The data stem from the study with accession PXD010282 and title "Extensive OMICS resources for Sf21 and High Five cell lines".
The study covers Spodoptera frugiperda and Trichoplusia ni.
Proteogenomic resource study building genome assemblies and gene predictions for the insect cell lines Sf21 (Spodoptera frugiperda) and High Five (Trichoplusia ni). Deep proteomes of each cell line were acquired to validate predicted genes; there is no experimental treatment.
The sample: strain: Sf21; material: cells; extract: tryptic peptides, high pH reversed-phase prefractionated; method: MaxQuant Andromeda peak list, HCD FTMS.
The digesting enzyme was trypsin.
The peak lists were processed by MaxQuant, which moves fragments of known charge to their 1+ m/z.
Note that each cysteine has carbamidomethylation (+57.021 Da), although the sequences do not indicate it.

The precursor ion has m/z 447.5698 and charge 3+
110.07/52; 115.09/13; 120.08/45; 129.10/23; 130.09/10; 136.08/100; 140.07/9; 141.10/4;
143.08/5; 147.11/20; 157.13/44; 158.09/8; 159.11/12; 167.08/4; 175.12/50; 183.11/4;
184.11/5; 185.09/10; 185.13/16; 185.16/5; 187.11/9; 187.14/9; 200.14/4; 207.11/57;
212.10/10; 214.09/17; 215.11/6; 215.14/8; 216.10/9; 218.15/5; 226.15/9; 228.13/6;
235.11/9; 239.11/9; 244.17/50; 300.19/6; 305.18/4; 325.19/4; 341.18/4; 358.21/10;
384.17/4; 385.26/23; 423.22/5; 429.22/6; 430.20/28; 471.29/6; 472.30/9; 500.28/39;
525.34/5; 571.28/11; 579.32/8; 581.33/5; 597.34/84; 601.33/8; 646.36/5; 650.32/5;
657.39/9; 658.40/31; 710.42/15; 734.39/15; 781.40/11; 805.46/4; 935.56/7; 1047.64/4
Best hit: QTIYTHPPLDR
P(correct): 90%
Mods: none
Elemental formula: C60H93N17O18
Theoretical neutral mass: 1339.6884 Da
Mass error: -0.7 ppm
Intensity explained: 36%
Bonds covered: 4 of 10
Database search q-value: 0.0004
Peak identities: 110.07 = imm H, 136.08 = imm Y, 158.09 = y1-NH3, 175.12 = y1, 212.10 = b2-H2O, 325.19 = b3-H2O, 423.22 = int(PPLD), 500.28 = y4, 579.32 = y5-H2O, 597.34 = y5, 734.39 = y6